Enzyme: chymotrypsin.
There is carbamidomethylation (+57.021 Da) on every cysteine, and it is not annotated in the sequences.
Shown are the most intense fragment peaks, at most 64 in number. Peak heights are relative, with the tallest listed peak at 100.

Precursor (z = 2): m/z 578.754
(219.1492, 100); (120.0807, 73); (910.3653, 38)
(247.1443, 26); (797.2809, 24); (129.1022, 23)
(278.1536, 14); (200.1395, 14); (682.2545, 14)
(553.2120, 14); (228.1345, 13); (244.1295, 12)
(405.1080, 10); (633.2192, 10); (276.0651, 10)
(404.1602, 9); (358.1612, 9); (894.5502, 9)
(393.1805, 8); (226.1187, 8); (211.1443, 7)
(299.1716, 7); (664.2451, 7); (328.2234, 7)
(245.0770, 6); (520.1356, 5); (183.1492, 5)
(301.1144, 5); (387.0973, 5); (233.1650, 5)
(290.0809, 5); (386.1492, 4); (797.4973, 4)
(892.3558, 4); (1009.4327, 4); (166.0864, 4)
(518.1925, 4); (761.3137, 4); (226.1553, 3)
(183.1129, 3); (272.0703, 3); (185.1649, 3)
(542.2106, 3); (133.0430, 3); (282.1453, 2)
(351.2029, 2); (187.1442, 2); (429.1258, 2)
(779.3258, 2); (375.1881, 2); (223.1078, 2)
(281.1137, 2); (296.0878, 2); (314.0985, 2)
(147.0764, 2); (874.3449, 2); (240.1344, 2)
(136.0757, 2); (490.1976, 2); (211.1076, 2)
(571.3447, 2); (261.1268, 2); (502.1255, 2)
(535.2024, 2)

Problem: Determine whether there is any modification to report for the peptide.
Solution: Nope.

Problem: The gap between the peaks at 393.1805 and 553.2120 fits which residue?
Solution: Gap: 160.0315 | Match: cysteine (C) with carbamidomethylation | Residue mass: 160.0306

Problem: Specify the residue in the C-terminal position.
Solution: Methionine (M).

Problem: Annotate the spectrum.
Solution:
m/z 219.1492: a2
m/z 120.0807: immonium F
m/z 910.3653: y7
m/z 247.1443: b2
m/z 797.2809: y6
m/z 278.1536: y2
m/z 682.2545: y5
m/z 553.2120: y4
m/z 244.1295: internal DK
m/z 405.1080: internal DEC
m/z 276.0651: internal CD
m/z 404.1602: internal CDK
m/z 358.1612: internal LDE
m/z 393.1805: y3
m/z 664.2451: y5-H2O
m/z 245.0770: internal DE
m/z 520.1356: internal DECD
m/z 387.0973: internal DEC-H2O
m/z 290.0809: internal EC
m/z 892.3558: y7-H2O
m/z 1009.4327: y8
m/z 518.1925: internal LDEC
m/z 272.0703: internal EC-H2O
m/z 133.0430: immonium C(cam)
m/z 261.1268: y2-NH3
m/z 535.2024: y4-H2O

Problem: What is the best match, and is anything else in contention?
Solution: FVLDECDKM
Match probability: 99%

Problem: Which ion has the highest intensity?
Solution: You are looking at a2 at m/z 219.1492, which corresponds to the first 2 residues (FV), charge 1+, minus CO.

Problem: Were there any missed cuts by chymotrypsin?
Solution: Cleavage was missed after F1 and L3, for a total of 2.

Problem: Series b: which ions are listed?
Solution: b2.

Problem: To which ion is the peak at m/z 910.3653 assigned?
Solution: At m/z 910.3653: y7, corresponding to the last 7 residues (LDECDKM), charge 1+.